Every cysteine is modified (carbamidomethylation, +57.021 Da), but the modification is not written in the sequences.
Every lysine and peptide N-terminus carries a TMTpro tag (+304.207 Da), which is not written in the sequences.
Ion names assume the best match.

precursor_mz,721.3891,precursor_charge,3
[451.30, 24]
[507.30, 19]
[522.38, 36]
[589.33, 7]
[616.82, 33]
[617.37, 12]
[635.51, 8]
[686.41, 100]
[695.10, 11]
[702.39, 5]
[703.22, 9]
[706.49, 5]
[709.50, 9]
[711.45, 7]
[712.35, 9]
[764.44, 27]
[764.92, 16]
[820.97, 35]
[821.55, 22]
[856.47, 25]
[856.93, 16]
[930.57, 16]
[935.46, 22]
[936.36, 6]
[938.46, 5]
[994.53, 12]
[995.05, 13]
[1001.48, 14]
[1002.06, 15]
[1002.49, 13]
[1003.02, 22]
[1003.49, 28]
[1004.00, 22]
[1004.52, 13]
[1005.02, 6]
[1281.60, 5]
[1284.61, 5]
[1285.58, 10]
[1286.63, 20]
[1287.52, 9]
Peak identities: y10 2+ at 616.82 | b3 at 589.33 | b6 at 930.57 | b7 2+ at 522.38 | b15 2+ at 994.53
Candidates, best first:
1. GQVLLDLCGAEEELRR (confidence 90%)
Mods: only the fixed ones | Precursor mass error: -1.4 ppm | Matched intensity: 15% | Bonds covered: 4 of 15 | From protein: Methyltransferase (KY5_2284c, A0A291Q6S1) | Neutral mass: 2161.145 Da | Order not shown by the fragments: G1-V3, L4-D6, C8-R15

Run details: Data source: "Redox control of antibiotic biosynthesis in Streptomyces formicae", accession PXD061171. Sampled organism(s): Streptomyces formicae. Experimental condition: material: whole-cell biomass; medium: SFM agar; time: 5 days growth. The peptides result from digestion with trypsin. The peptide ions were fragmented by CID; the mass spectrometer was Orbitrap Eclipse. The fragment scans are low resolution (about ±0.5 m/z).